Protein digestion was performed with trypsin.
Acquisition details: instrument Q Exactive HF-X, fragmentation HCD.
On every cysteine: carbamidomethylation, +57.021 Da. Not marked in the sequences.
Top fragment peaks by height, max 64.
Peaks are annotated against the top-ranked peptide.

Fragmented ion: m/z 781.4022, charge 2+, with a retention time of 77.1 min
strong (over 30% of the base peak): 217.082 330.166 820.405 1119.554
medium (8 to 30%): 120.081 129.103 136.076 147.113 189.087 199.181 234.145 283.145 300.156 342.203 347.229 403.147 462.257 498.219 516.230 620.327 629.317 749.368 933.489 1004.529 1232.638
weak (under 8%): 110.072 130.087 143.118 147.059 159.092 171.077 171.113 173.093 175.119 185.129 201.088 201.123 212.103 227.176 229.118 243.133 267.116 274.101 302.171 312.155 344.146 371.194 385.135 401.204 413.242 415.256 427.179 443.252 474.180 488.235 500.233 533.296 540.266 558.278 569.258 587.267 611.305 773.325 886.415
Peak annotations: 147.113 is y1 | 234.145 is y2 | 347.229 is y3 | 462.257 is y4 | 533.296 is y5 | 620.327 is y6 | 749.368 is y7 | 820.405 is y8 | 933.489 is y9 | 1004.529 is y10 | 1119.554 is y11 | 1232.638 is y12 | 217.082 is b2 | 330.166 is b3 | 443.252 is b4 | 558.278 is b5 | 629.317 is b6 | 129.103 is y1-H2O | 130.087 is y1-NH3 | 312.155 is b3-H2O | 540.266 is b5-H2O | 611.305 is b6-H2O | 189.087 is a2 | 302.171 is a3 | 415.256 is a4 | 173.093 is internal AE-CO | 185.129 is internal AI | 199.181 is internal LI-CO | 201.088 is internal AE | 201.123 is internal IS | 227.176 is internal LI | 229.118 is internal ID | 243.133 is internal EL | 274.101 is internal SAD | 300.156 is internal IDA | 342.203 is internal LID | 371.194 is internal DAIA | 401.204 is internal IAES | 403.147 is internal ESAD | 413.242 is internal LIDA
Leading candidate: SELIDAIAESADISK, probability 0.99
Modified residues: none | Formula: C66H112N16O27 | Calculated mass: 1560.7883 Da | Bond coverage: 13 of 14 | Observed mass: 1560.790 Da | Order not fixed by the main ion series: S1-E2